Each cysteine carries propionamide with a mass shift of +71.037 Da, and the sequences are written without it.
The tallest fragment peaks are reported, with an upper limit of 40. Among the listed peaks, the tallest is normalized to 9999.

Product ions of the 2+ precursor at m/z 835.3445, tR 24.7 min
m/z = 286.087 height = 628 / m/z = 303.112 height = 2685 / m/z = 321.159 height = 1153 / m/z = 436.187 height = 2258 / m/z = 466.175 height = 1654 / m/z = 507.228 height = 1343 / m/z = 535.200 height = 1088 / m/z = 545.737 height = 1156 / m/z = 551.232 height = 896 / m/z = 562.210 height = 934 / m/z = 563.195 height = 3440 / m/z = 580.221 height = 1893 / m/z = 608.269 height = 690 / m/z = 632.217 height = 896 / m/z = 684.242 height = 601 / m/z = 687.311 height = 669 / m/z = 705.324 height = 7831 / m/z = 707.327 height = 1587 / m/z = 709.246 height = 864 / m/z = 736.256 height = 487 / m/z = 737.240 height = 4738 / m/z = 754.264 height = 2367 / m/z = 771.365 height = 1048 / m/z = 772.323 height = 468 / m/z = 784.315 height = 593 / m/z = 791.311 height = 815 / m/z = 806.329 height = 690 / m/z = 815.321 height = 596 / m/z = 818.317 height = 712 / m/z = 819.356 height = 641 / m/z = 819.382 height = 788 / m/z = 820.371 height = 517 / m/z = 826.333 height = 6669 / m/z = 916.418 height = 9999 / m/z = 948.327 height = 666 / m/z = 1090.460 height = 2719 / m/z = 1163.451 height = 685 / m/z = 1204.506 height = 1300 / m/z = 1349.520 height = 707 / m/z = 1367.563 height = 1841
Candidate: QCYNCPNPTADCK (confidence 99%)
Measured neutral mass: 1668.674 Da | Peptide ends: one end was not made by the enzyme | Order not fixed by the main ion series: Q1-C2, C12-K13
Peak identities: 321.16: y2, 436.19: y3, 507.23: y4, 608.27: y5, 705.32: y6, 819.36: y7, 916.42: y8, 1090.46: y9, 545.74: y9(2+), 1204.51: y10, 1367.56: y11, 303.11: b2, 466.18: b3, 580.22: b4, 754.26: b5, 1163.45: b9, 1349.52: b11, 687.31: y6-H2O, 286.09: b2-NH3, 562.21: b4-H2O, 563.20: b4-NH3, 736.26: b5-H2O, 737.24: b5-NH3, 948.33: b7-NH3, 826.33: precursor-H2O(2+)

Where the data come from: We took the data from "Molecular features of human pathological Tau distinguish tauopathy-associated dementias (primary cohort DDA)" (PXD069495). The sample analysed here came from Homo sapiens. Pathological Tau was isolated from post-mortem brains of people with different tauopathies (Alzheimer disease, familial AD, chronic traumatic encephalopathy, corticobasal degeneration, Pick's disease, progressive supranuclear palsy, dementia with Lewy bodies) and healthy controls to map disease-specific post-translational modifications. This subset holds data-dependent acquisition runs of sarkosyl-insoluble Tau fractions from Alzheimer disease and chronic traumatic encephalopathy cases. The sample: material: cerebral cortex; clinical group: chronic traumatic encephalopathy; extract: sarkosyl-insoluble fraction. Digestion of the proteins employed trypsin. MS used: timsTOF Pro.